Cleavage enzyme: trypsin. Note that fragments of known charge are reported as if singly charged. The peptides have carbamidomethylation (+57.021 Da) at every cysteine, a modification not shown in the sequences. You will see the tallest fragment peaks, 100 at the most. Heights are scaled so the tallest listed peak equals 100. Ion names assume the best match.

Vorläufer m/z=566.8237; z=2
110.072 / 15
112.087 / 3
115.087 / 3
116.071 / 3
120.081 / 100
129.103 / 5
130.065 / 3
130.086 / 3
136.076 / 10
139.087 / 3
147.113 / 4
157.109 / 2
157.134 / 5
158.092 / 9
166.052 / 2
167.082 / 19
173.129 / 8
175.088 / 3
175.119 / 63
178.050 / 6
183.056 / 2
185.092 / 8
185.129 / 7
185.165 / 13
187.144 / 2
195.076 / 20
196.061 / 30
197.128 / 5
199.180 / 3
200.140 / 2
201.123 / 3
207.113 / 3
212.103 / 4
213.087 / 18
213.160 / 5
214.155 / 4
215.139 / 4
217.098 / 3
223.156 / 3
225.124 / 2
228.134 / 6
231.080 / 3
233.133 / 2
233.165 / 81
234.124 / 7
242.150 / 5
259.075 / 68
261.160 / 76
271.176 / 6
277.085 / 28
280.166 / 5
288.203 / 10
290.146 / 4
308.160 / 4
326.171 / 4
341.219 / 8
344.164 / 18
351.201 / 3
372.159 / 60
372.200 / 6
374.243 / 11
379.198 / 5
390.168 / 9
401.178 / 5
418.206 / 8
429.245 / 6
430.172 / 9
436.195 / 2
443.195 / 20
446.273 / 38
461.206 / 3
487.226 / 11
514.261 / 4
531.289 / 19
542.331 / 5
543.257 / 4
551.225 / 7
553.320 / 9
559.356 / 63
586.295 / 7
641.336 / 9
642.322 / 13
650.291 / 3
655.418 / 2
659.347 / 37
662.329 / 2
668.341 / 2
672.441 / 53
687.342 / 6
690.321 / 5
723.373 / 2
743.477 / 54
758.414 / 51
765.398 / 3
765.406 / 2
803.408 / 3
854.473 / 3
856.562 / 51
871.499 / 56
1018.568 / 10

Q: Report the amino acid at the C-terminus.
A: Arginine (R).

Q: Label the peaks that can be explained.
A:
ion	m/z
y1	175.119
y2	288.203
y4	446.273
y5	559.356
y6	672.441
y7	743.477
y8	856.562
b2	277.085
b3	390.168
b4	461.206
y1-H2O	157.109
y1-NH3	158.092
y2-NH3	271.176
y4-NH3	429.245
y5-NH3	542.331
y6-NH3	655.418
b2-CH4SO	213.087
b2-H2O	259.075
b3-CH4SO	326.171
b3-H2O	372.159
b4-H2O	443.195
Imm-R-NH3	112.087

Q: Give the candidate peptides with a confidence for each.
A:
1. EM[Oxidation]LAILGTLR (confidence 99%)

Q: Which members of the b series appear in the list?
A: b2, b3 and b4.

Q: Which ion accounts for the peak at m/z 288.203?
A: The identity of the m/z 288.203 peak is y2: the last 2 residues (LR), charge 1+.